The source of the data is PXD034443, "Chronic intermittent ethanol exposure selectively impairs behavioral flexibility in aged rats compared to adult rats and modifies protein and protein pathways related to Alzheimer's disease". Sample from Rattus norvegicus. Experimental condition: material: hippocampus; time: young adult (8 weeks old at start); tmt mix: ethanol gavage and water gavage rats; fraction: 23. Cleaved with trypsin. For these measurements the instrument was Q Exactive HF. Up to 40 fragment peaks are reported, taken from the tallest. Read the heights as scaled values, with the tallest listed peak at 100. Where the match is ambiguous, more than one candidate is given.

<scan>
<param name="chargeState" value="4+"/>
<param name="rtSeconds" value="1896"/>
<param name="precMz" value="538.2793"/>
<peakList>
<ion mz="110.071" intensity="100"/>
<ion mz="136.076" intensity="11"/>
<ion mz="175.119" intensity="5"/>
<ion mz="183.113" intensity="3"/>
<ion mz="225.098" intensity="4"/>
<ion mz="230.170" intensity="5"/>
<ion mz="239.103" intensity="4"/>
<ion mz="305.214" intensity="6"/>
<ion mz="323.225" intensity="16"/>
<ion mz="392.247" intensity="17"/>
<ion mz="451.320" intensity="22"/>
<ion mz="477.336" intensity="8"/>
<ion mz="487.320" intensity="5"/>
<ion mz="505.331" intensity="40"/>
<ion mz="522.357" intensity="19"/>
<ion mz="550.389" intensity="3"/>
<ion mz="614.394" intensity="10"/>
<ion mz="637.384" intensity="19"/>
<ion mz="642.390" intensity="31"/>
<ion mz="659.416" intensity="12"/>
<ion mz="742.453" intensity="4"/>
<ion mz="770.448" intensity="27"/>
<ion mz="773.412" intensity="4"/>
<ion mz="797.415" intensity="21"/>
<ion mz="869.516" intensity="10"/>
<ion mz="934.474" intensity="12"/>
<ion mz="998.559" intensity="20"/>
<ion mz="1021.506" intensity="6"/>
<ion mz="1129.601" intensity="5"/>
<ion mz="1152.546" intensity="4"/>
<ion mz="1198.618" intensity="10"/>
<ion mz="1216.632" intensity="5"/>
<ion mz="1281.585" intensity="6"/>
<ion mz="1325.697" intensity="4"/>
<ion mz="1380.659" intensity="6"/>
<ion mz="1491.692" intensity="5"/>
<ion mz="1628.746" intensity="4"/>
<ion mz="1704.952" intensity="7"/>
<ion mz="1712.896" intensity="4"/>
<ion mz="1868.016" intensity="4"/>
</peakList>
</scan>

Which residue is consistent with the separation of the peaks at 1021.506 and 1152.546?
Observed difference: 131.040. Matching residue: methionine (M). Residue mass: 131.040.

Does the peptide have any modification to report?
Yes, it is modified: a TMTpro tag on the N-terminus, carbamidomethylation on C10 and a TMTpro tag on K13.

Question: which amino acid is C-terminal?
The residue is lysine (K).

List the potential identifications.
(tmtpro)-SLHQVEMSHC(cam)DAK(tmtpro)
Reliability: almost certain, 99%

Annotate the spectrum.
451.320 y1, 522.357 y2, 637.384 y3, 797.415 y4, 934.474 y5, 1021.506 y6, 1152.546 y7, 1281.585 y8, 1380.659 y9, 392.247 b1, 505.331 b2, 642.390 b3, 770.448 b4, 869.516 b5, 998.559 b6, 1129.601 b7, 1216.632 b8, 1628.746 b11, 1491.692 y10-NH3, 487.320 b2-H2O, 1198.618 b8-H2O, 477.336 a2, 614.394 a3, 742.453 a4, 225.098 internal SH, 110.071 imm. H, 305.214 cleaved tag

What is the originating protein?
Nischarin (Nisch, Q4G017), residues 219 to 231.

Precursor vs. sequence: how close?
The theoretical m/z is 538.2799, which gives an error of -1.1 ppm.

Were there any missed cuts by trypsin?
None.